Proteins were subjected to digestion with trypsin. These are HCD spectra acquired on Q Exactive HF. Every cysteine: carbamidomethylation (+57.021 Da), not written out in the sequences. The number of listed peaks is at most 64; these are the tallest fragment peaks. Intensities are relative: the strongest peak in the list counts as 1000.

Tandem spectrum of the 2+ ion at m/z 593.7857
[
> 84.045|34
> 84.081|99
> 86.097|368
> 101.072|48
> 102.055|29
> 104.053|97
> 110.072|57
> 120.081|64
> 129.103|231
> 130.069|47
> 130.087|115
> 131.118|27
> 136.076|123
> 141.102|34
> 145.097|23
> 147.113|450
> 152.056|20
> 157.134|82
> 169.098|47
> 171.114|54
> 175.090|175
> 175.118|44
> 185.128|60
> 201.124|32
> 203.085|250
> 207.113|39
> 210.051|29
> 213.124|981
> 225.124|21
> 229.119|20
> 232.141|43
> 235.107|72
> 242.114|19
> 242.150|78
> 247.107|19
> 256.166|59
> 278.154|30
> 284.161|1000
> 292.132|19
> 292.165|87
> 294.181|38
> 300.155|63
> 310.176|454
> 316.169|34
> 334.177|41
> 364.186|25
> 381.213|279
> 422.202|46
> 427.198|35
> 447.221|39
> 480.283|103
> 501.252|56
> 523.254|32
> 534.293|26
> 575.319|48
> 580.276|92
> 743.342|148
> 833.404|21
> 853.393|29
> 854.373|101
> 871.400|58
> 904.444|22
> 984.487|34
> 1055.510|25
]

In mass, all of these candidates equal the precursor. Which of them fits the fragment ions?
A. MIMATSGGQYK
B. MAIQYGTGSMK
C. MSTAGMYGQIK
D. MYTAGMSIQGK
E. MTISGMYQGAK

Candidate B: MAIQYGTGSMK.

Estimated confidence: 0.99
Explained peaks:
147.113: y1
86.097: immonium L/I
203.085: b2
129.103: y1-H2O
175.090: a2
743.342: y7
136.076: immonium Y
130.087: y1-NH3
854.373: y8-NH3
84.081: immonium K-NH3
104.053: immonium M
580.276: y6
871.400: y8
101.072: immonium Q
422.202: y4
427.198: b4-NH3
984.487: y9
84.045: immonium Q-NH3
316.169: b3
523.254: y5
278.154: y2
853.393: y8-H2O
1055.510: y10